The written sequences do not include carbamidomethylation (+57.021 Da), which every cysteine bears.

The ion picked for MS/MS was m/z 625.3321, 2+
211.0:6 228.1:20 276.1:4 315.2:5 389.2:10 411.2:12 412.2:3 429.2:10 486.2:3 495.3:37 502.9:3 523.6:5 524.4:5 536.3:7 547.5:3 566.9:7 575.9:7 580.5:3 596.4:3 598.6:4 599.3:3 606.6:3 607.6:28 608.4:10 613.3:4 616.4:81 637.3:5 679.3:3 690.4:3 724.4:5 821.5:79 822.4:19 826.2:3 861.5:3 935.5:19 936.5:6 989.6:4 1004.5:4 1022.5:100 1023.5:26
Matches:
* VQSNPSTFLTR (very high)
Modified residues: none
Calculated mass: 1248.6463 Da
Precursor mass error: +2.7 ppm
Intensity explained: 77%
Bonds covered: 9 of 10
Order not fixed by the main ion series: T10-R11
Peak identities: 211.0 -> b2-NH3+ | 228.1 -> b2+ | 276.1 -> y2+ | 315.2 -> b3+ | 389.2 -> y3+ | 411.2 -> b4-H2O+ | 429.2 -> b4+ | 536.3 -> y4+ | 575.9 -> y10++ | 596.4 -> b6-NH3+ | 613.3 -> b6+ | 616.4 -> prec-H2O++ | 637.3 -> y5+ | 724.4 -> y6+ | 821.5 -> y7+ | 822.4 -> y7+ isotope | 861.5 -> b8+ | 935.5 -> y8+ | 936.5 -> y8+ isotope | 1004.5 -> y9-H2O+ | 1022.5 -> y9+ | 1023.5 -> y9+ isotope

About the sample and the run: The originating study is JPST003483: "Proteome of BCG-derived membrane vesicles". Material from Mycobacterium tuberculosis variant bovis BCG was analysed. Experimental condition: strain: BCG; material: membrane vesicles; extract: SDS-PAGE in-gel tryptic digest. The proteins were cleaved with trypsin. Data were collected on LTQ Orbitrap Velos Pro. Fragment tolerance: 0.5 m/z.